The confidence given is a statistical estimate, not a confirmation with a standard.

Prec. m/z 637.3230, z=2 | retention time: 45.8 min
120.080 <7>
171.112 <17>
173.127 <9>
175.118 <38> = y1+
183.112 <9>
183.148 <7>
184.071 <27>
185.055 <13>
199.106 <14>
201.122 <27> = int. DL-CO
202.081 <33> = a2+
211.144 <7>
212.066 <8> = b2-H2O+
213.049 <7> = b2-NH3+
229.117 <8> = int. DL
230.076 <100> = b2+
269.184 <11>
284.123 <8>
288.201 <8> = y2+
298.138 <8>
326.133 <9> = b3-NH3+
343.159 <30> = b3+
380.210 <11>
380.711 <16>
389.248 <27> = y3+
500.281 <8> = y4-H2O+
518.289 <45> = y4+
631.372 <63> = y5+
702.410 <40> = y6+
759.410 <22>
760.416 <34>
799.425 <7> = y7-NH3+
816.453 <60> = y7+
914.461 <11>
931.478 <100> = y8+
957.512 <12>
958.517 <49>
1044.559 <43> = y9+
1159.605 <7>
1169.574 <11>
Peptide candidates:
#1 NDLDNALETLR - 0.99
Elemental formula: C52H88N16O21 | Mass error: +0.4 ppm | Matched intensity: 68% | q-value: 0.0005

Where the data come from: The peptides result from digestion with trypsin. Run on Q Exactive HF-X.